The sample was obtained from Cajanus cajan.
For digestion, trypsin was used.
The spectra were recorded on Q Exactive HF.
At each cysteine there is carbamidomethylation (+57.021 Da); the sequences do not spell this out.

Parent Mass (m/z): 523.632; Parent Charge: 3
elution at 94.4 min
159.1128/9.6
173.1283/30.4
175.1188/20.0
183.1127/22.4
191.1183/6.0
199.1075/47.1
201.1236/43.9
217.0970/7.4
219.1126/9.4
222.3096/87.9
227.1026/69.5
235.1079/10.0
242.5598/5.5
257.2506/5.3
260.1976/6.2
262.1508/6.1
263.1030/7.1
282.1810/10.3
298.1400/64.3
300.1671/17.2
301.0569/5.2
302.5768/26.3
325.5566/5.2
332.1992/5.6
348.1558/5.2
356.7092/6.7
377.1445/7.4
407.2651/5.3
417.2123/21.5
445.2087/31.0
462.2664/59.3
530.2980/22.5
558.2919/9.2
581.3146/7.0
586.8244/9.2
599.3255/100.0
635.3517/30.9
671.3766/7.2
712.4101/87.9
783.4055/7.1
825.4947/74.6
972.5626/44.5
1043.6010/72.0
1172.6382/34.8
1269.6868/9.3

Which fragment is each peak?
mz,ion
175.1188,y1
262.1508,y2
462.2664,y4
599.3255,y5
300.1671,y5²⁺
712.4101,y6
356.7092,y6²⁺
825.4947,y7
972.5626,y8
1043.6010,y9
1172.6382,y10
586.8244,y10²⁺
1269.6868,y11
635.3517,y11²⁺
201.1236,b2
581.3146,y5-H2O
183.1127,b2-H2O
282.1810,b3-H2O
173.1283,a2
191.1183,int AF-CO
199.1075,int PE-CO
219.1126,int AF
227.1026,int PE
298.1400,int PEA
332.1992,int AFL
348.1558,int EAF
445.2087,int PEAF
558.2919,int PEAFL
671.3766,int PEAFLL

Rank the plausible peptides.
ISVPEAFLLHSLSR [99%]

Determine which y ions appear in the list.
y1, y2, y4, y5, y6, y7, y8, y9, y10 and y11.

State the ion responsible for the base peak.
m/z 599.3255 is y5: the last 5 residues (HSLSR), charge 1+.